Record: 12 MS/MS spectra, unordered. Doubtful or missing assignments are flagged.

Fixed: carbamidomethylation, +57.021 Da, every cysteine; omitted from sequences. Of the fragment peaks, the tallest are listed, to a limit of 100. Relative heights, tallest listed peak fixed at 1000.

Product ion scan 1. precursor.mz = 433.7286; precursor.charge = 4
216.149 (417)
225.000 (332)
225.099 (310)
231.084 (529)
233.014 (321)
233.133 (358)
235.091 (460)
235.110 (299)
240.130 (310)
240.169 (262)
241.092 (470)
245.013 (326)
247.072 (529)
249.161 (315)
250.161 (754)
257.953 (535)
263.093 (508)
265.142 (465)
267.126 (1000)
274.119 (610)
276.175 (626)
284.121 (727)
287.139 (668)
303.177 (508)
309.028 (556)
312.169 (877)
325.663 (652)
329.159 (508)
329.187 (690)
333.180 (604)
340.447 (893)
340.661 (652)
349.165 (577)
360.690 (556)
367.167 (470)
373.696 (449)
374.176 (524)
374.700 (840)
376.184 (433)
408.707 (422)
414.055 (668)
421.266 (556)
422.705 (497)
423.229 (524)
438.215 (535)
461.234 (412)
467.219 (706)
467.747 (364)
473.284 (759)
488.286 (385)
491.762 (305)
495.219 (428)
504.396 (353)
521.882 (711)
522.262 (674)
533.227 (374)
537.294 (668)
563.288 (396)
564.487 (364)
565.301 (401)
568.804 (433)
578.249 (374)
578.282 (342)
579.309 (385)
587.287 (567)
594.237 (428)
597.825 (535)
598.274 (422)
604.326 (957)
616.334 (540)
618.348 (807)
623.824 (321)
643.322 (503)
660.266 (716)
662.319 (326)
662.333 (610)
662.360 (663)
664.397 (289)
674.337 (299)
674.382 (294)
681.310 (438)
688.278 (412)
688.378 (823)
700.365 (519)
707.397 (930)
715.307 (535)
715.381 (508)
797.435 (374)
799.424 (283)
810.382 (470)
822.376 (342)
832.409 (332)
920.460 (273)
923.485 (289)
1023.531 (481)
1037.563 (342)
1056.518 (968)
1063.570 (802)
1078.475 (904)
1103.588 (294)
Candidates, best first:
1. HLDETTITNAVDFKK: 90%
Modifications: none | Molecular formula: C76H122N20O26 | Cleavages seen: 4 of 14 | Organism: Saccharomyces cerevisiae | Measured neutral mass: 1730.885 Da
Annotated peaks: 537.294: y4 | 707.397: y6 | 495.219: b4 | 349.165: b6^2 | 578.249: b5-H2O

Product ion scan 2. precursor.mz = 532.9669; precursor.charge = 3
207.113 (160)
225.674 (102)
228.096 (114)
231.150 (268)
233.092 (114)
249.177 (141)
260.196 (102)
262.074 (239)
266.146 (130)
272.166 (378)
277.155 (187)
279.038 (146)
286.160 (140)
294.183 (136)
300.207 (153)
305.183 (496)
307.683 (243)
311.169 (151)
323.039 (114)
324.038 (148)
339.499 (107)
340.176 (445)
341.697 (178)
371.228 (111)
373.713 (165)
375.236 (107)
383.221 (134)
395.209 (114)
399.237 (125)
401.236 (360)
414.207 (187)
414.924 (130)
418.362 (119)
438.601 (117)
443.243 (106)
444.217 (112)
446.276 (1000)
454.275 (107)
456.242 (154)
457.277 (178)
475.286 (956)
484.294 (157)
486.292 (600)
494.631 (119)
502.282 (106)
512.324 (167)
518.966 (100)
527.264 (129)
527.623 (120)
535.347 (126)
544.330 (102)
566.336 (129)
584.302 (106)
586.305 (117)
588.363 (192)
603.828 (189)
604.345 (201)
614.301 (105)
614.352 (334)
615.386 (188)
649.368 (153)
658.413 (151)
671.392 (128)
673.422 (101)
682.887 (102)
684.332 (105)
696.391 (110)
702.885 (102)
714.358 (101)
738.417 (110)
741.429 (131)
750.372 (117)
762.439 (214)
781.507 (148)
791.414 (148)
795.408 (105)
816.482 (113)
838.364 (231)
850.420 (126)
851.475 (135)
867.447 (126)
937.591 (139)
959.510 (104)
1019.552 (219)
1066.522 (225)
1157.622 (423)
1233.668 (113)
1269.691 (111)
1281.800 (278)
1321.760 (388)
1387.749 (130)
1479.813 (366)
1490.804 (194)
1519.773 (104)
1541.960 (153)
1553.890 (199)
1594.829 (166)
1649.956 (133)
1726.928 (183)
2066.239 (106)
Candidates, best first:
1. [+42.0106]-SLRLPQNPNAGLFK: 90%
Modifications: acetylation on the N-terminus | Molecular formula: C72H117N21O20 | Cleavages seen: 5 of 13 | Organism: Saccharomyces cerevisiae | Measured neutral mass: 1595.879 Da
Annotated peaks: 294.183: y2 | 649.368: y6 | 373.713: y7^2 | 399.237: b3 | 512.324: b4 | 851.475: b7 | 277.155: y2-NH3 | 446.276: y4-H2O

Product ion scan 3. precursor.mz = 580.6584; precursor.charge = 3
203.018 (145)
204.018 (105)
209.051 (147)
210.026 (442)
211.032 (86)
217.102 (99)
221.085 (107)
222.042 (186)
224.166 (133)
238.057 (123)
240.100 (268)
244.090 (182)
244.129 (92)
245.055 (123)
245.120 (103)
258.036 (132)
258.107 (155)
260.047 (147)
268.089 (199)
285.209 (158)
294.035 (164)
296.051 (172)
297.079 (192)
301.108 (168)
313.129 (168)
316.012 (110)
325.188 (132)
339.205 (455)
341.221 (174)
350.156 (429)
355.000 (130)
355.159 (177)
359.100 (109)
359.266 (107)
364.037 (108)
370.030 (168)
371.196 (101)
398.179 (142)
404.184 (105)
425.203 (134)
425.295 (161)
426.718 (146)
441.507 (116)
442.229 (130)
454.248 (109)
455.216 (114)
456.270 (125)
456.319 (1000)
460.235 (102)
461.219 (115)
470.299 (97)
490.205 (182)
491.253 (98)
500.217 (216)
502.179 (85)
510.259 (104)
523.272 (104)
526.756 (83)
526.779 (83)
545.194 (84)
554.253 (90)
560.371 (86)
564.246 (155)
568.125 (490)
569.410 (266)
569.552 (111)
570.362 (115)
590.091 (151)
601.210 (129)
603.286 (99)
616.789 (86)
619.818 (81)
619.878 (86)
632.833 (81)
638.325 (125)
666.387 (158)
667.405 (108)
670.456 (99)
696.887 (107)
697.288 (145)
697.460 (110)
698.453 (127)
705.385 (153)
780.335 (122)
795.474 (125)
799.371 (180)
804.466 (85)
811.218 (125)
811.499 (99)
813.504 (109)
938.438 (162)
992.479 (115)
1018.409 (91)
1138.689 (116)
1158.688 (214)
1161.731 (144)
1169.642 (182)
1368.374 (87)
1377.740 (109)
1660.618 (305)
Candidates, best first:
1. LDTCLPEQLTPLLVK: 90%
Modifications: only the fixed ones | Molecular formula: C78H134N18O24S | Cleavages seen: 5 of 14 | Organism: Saccharomyces cerevisiae | Measured neutral mass: 1738.953 Da
Annotated peaks: 359.266: y3 | 569.410: y5 | 285.209: y5^2 | 670.456: y6 | 490.205: b4 | 603.286: b5

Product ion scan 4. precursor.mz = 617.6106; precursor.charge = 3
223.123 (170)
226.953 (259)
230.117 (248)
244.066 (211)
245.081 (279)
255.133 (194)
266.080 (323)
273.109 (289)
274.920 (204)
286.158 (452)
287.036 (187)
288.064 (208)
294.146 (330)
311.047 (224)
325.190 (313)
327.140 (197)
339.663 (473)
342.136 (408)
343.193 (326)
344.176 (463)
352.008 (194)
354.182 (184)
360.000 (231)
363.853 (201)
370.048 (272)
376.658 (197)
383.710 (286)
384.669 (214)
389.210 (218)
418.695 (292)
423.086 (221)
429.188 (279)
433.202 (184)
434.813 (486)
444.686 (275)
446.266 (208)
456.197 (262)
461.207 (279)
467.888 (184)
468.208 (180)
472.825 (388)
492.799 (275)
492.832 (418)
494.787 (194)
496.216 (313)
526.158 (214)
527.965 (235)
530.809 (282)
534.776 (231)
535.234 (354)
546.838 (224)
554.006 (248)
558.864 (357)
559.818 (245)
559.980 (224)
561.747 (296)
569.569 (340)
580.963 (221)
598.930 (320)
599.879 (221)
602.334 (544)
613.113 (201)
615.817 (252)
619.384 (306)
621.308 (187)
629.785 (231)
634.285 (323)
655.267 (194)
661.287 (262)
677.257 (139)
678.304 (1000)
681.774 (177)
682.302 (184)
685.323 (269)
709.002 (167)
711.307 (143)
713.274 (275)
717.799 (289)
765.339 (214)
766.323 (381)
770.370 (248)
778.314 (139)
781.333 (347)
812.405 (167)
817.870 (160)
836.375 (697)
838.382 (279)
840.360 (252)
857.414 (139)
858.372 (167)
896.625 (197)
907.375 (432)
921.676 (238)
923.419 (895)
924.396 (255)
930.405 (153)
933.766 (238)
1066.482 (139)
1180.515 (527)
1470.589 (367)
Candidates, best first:
1. GDLNANSNAASASNSTDNK: 60%
Measured neutral mass: 1849.810 Da
Annotated peaks: 678.304: y6 | 765.339: y7 | 836.375: y8 | 418.695: y8^2 | 923.419: y9 | 230.117: y4-H2O^2 | 661.287: y6-NH3 | 682.302: y14-NH3^2 | 717.799: y15-NH3^2 | 655.267: b7-NH3 | 840.360: b9-NH3

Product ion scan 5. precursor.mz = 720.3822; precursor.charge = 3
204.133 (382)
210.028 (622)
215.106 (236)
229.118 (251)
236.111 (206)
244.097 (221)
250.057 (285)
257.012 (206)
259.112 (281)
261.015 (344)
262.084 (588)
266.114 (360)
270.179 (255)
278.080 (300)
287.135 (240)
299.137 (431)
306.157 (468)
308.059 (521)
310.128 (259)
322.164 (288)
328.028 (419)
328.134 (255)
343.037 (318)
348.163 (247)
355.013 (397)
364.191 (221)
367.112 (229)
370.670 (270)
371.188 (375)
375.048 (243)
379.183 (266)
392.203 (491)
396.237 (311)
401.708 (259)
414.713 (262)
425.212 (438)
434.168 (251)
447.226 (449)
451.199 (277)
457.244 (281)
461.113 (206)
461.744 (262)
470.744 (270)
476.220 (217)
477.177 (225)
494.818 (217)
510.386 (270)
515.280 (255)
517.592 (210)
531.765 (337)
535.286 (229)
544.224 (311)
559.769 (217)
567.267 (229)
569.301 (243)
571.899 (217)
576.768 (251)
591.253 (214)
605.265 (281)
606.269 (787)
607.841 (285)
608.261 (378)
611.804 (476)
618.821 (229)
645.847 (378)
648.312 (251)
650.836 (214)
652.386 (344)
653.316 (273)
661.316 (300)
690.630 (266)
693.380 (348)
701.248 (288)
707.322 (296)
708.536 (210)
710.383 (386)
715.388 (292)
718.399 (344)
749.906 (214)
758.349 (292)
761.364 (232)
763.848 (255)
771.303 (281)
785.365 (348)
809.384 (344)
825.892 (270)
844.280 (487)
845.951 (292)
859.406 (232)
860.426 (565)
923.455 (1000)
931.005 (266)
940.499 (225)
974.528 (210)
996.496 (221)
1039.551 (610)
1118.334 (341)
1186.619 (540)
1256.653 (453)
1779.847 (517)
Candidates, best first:
1. TARENAPSIVFIDEIDAIGK: 90%
Modifications: none | Molecular formula: C95H155N25O32 | Cleavages seen: 7 of 19 | Organism: Saccharomyces cerevisiae | Measured neutral mass: 2158.125 Da
Annotated peaks: 204.133: y2 | 860.426: y8 | 710.383: y13^2 | 322.164: b6^2 | 940.499: b9 | 470.744: b9^2 | 1039.551: b10 | 1186.619: b11 | 749.906: y14-H2O^2 | 809.384: b8-H2O | 923.455: b9-NH3 | 461.744: b9-H2O^2

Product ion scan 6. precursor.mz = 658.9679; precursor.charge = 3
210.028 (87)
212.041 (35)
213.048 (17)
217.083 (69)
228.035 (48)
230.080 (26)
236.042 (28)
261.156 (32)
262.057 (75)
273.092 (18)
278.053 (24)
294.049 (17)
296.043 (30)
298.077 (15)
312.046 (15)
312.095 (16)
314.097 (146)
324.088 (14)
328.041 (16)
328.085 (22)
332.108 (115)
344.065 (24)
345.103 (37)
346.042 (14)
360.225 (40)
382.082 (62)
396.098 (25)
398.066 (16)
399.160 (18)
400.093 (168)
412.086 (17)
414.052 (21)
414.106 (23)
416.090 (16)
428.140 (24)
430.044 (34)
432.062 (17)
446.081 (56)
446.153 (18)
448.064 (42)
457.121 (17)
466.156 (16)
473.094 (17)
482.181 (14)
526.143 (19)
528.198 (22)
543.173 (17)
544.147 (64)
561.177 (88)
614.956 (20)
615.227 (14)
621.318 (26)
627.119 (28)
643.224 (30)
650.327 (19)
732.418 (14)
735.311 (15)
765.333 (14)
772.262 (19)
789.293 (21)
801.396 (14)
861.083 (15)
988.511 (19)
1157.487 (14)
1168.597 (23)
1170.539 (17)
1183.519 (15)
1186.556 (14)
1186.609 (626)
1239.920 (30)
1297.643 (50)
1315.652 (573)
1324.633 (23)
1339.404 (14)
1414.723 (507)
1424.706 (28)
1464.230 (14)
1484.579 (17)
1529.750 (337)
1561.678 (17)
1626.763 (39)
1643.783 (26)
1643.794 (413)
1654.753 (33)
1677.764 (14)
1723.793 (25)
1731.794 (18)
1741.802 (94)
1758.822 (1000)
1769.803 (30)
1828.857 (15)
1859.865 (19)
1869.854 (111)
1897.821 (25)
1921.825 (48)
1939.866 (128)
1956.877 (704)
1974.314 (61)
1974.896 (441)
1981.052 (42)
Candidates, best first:
1. DTDNDVEPTRDDEIVNK: 99%
Modifications: none | Molecular formula: C79H127N23O36 | Cleavages seen: 10 of 16 | Organism: Saccharomyces cerevisiae | Measured neutral mass: 1973.882 Da
Annotated peaks: 261.156: y2 | 360.225: y3 | 988.511: y8 | 1186.609: y10 | 1315.652: y11 | 1414.723: y12 | 1529.750: y13 | 1643.783: y14 | 1758.822: y15 | 1859.865: y16 | 217.083: b2 | 332.108: b3 | 446.153: b4 | 561.177: b5 | 789.293: b7 | 1168.597: y10-H2O | 1297.643: y11-H2O | 1626.763: y14-NH3 | 1741.802: y15-NH3 | 314.097: b3-H2O | 428.140: b4-H2O | 543.173: b5-H2O | 544.147: b5-NH3 | 643.224: b6-NH3 | 772.262: b7-NH3 | 1484.579: b13-H2O | 1974.896: parent | 345.103: internal-DND

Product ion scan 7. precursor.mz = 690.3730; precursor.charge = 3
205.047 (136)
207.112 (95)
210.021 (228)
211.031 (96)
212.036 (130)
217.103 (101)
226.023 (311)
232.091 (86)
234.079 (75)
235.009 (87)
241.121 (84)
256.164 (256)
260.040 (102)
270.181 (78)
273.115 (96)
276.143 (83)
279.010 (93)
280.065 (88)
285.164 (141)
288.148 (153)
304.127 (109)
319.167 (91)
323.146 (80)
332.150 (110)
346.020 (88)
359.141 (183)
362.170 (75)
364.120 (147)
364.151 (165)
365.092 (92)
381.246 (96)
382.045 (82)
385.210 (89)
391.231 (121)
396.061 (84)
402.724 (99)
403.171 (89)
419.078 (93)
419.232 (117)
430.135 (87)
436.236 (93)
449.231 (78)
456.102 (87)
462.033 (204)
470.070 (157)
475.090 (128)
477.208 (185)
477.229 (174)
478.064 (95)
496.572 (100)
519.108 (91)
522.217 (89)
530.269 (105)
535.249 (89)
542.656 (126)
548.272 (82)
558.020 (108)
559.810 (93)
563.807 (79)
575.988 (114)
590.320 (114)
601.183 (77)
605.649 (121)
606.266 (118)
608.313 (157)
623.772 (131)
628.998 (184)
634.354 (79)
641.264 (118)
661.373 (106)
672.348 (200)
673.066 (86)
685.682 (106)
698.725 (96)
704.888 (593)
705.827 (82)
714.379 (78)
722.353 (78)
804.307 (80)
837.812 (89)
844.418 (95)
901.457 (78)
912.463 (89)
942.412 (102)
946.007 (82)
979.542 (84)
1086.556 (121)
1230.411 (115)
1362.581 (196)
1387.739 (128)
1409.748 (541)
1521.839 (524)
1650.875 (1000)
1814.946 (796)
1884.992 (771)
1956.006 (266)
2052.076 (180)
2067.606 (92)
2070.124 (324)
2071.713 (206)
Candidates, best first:
1. LAAYELPLLAQYRQEYK: 90%
Modifications: none | Molecular formula: C97H149N23O27 | Cleavages seen: 6 of 16 | Organism: Saccharomyces cerevisiae | Measured neutral mass: 2068.097 Da
Annotated peaks: 704.888: y11^2 | 1521.839: y12 | 1650.875: y13 | 1884.992: y15 | 628.998: y15^3 | 1956.006: y16 | 256.164: b3 | 419.232: b4 | 548.272: b5 | 530.269: b5-H2O | 391.231: a4 | 364.151: internal-AYE

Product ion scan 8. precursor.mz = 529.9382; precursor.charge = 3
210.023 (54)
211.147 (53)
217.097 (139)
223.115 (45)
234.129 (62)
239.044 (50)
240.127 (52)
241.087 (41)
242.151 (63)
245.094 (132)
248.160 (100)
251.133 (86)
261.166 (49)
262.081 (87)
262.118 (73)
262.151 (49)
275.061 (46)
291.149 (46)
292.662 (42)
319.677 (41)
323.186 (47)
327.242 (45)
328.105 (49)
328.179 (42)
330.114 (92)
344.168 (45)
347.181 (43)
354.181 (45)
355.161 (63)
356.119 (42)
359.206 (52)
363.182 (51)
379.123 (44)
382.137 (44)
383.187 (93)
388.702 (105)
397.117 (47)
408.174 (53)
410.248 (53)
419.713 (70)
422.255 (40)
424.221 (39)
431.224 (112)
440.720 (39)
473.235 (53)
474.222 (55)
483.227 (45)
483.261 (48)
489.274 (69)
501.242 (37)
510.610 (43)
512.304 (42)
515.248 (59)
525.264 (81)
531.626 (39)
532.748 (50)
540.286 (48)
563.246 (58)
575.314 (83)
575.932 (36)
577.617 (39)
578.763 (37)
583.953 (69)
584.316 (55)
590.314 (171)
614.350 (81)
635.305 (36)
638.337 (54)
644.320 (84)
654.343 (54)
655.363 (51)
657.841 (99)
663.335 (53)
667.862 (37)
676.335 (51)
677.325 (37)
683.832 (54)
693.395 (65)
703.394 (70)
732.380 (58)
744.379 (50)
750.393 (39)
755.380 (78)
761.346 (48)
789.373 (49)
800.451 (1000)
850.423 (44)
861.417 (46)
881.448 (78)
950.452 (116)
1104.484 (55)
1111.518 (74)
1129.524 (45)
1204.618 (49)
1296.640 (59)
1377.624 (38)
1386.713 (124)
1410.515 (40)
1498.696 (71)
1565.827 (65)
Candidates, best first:
1. TTLRYDEAITYNK: 90%
Modifications: none | Molecular formula: C70H110N18O24 | Cleavages seen: 4 of 12 | Measured neutral mass: 1586.793 Da
Annotated peaks: 424.221: y3 | 525.264: y4 | 638.337: y5 | 319.677: y5^2 | 419.713: y7^2 | 750.393: b6 | 950.452: b8 | 732.380: b6-H2O | 861.417: b7-H2O

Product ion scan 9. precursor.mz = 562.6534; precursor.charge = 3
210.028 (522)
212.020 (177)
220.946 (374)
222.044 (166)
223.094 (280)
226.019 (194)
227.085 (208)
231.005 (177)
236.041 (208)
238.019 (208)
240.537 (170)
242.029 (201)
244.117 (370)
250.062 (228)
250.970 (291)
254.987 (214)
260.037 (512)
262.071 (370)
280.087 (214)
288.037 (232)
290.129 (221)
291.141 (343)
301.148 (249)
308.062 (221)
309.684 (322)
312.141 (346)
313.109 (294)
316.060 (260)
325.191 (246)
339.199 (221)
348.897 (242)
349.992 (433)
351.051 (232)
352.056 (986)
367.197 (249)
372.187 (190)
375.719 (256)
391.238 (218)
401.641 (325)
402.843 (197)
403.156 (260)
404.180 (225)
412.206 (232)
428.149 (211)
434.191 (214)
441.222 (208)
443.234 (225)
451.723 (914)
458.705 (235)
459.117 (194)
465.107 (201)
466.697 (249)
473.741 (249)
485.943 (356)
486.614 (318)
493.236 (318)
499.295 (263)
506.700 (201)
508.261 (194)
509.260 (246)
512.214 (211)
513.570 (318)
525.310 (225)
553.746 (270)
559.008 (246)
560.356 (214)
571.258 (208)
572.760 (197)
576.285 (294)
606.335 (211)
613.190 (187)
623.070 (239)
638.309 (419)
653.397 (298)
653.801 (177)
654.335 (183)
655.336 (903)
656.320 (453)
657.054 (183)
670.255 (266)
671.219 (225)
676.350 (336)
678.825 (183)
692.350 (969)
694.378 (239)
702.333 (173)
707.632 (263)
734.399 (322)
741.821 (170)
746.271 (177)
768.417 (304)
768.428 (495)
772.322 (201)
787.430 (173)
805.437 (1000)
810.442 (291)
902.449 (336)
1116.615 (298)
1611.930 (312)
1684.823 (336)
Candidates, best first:
1. DIKPSNLLISSNGTVK: 90%
Modifications: none | Molecular formula: C73H128N20O25 | Cleavages seen: 5 of 15 | Organism: Saccharomyces cerevisiae | Measured neutral mass: 1684.938 Da
Annotated peaks: 692.350: y7 | 805.437: y8 | 486.614: y14^3 | 655.336: b6 | 768.428: b7 | 787.430: y8-H2O | 339.199: b3-H2O | 638.309: b6-NH3

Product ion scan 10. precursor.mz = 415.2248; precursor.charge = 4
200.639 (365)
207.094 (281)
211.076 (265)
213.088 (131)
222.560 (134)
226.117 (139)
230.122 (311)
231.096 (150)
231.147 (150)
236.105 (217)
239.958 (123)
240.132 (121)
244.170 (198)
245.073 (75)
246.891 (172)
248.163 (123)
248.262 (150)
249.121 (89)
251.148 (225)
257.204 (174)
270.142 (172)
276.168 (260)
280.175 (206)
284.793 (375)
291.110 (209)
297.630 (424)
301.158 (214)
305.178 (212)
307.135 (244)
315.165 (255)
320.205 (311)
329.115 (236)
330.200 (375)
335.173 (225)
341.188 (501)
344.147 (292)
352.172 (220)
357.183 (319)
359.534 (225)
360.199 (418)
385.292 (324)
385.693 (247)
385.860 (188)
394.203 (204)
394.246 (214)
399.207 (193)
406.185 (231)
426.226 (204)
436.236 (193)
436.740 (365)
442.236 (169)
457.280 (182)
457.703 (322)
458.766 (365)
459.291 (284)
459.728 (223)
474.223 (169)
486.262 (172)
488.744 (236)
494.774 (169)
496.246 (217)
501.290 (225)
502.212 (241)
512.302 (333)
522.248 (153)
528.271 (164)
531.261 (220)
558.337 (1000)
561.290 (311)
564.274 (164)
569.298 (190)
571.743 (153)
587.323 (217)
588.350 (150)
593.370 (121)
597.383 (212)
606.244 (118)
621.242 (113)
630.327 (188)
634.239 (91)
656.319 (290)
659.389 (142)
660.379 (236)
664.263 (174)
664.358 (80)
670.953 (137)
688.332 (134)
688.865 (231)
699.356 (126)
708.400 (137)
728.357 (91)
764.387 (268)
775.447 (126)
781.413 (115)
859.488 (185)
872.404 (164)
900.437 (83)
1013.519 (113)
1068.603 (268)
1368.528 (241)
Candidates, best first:
1. LVADIDDEKTPGKTR: 99%
Modifications: none | Molecular formula: C70H120N20O26 | Cleavages seen: 8 of 14 | Organism: Saccharomyces cerevisiae | Measured neutral mass: 1656.870 Da
Annotated peaks: 276.168: y2 | 231.147: y4^2 | 558.337: y5 | 659.389: y6 | 330.200: y6^2 | 394.246: y7^2 | 458.766: y8^2 | 630.327: y11^2 | 512.302: b5 | 1013.519: y9-H2O | 764.387: y14-NH3^2

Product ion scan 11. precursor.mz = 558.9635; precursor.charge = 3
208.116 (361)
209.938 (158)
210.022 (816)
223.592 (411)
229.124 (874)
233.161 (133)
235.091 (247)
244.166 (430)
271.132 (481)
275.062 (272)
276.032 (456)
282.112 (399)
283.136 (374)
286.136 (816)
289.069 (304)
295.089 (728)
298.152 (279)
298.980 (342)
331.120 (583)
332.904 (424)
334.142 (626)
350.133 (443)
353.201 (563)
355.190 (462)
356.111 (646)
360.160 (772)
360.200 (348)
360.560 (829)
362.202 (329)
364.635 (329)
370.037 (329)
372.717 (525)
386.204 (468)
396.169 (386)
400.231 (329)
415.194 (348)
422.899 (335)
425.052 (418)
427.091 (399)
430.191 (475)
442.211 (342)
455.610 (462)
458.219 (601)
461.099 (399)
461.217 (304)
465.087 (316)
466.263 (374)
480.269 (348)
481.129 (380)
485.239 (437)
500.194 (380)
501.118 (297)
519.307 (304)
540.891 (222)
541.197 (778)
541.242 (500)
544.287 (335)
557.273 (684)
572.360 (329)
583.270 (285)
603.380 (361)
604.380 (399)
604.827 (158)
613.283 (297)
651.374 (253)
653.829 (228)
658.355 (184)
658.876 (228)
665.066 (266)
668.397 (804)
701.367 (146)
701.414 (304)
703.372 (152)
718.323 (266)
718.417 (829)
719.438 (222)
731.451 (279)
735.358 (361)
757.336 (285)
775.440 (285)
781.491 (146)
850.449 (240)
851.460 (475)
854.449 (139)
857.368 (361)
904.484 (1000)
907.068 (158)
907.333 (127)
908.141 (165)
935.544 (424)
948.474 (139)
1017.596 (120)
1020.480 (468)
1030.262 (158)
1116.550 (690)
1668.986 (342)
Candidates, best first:
1. DLGVGSELWDPVFIK: 90%
Modifications: none | Molecular formula: C79H119N17O23 | Cleavages seen: 4 of 14 | Organism: Saccharomyces cerevisiae | Measured neutral mass: 1673.869 Da
Annotated peaks: 603.380: y5 | 718.417: y6 | 904.484: y7 | 286.136: b3 | 701.367: y6-NH3

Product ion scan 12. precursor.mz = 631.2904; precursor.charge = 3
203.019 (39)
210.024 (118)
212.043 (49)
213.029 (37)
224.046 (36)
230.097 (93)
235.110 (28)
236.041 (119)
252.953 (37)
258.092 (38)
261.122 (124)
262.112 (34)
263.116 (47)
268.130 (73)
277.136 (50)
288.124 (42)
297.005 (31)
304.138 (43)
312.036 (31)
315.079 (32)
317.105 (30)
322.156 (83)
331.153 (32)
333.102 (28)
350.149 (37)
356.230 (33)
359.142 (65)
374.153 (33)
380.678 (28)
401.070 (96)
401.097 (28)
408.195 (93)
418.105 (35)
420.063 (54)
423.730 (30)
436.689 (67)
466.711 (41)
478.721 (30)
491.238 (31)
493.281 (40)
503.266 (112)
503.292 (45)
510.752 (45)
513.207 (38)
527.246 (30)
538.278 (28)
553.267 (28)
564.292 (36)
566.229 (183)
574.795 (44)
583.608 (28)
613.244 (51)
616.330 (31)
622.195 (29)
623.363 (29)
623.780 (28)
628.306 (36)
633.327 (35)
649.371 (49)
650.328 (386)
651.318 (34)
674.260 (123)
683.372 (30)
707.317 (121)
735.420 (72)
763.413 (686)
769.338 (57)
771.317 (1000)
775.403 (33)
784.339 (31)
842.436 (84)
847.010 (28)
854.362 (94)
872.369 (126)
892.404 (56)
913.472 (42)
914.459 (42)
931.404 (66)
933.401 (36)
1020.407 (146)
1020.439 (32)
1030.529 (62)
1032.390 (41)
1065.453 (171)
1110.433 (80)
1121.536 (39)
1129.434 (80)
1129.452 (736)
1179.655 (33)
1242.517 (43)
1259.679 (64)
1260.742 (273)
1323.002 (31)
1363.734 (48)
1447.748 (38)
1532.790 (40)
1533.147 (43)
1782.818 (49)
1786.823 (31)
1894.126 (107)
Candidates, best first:
1. GGKPYFIPCTPYGCM[+15.9949]K: 90%
Modifications: oxidation on M15 | Molecular formula: C85H126N20O23S3 | Cleavages seen: 7 of 15 | Organism: Saccharomyces cerevisiae | Measured neutral mass: 1890.849 Da
Annotated peaks: 674.260: y5 | 771.317: y6 | 872.369: y7 | 436.689: y7^2 | 1032.390: y8 | 1129.452: y9 | 1242.517: y10 | 503.266: b5 | 650.328: b6 | 763.413: b7 | 510.752: b9^2 | 1121.536: b10 | 707.317: y6-CH4SO | 854.362: y7-H2O | 1065.453: y9-CH4SO | 613.244: y10-NH3^2 | 735.420: a7 | 230.097: internal-PC-CO | 258.092: internal-PC | 261.122: internal-PY

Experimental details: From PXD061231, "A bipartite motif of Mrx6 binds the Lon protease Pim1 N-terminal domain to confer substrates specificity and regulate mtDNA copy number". Species of origin: Saccharomyces cerevisiae. Enzymatic digestion was performed using trypsin. Measured on impact II. Fragments with a clear isotope pattern were recalculated as singly charged ions.